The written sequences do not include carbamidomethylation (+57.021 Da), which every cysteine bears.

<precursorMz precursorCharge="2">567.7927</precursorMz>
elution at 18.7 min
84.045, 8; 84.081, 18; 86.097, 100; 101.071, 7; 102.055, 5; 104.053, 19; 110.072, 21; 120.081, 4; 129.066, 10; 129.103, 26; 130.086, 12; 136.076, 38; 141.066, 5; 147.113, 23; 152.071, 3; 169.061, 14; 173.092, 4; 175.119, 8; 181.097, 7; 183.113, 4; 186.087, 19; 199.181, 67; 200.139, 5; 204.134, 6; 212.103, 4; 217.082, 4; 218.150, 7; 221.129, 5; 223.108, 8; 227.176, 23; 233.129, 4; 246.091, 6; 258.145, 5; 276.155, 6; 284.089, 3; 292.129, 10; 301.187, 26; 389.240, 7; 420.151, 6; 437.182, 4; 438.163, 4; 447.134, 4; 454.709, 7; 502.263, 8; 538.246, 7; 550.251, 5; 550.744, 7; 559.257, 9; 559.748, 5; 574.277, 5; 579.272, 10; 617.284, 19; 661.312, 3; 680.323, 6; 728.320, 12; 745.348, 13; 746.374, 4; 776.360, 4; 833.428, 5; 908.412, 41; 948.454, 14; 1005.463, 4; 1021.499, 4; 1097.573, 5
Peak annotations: 147.113 -> y1 +K, 204.134 -> y2 +G, 301.187 -> y3 +P, 502.263 -> y5 +SN, 617.284 -> y6 +D, 745.348 -> y7 +Q, 908.412 -> y8 +Y, 454.709 -> y8^2, 1021.499 -> y9 +I, 227.176 -> b2 +LI, 129.103 -> y1-H2O, 130.086 -> y1-NH3, 728.320 -> y7-NH3, 199.181 -> a2, 212.103 -> internal NP, 292.129 -> internal YQ, 84.045 -> immonium Q-NH3, 84.081 -> immonium K-NH3, 86.097 -> immonium L/I, 101.071 -> immonium Q, 136.076 -> immonium Y
Peptide: LIYQDSNPGK
Reliability: 0.99
Modifications: none | Calculated mass: 1133.5717 Da | Error: -0.7 ppm | Source protein: Winged helix-turn-helix transcriptional regulator (GPY51_21665, A0A6L9JUI1) | Position in protein: 78-87 | Species: Photorhabdus laumondii

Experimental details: The material is from Photorhabdus laumondii. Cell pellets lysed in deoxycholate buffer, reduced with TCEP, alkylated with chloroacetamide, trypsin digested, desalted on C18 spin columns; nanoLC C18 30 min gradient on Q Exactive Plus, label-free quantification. Digestion enzyme: trypsin.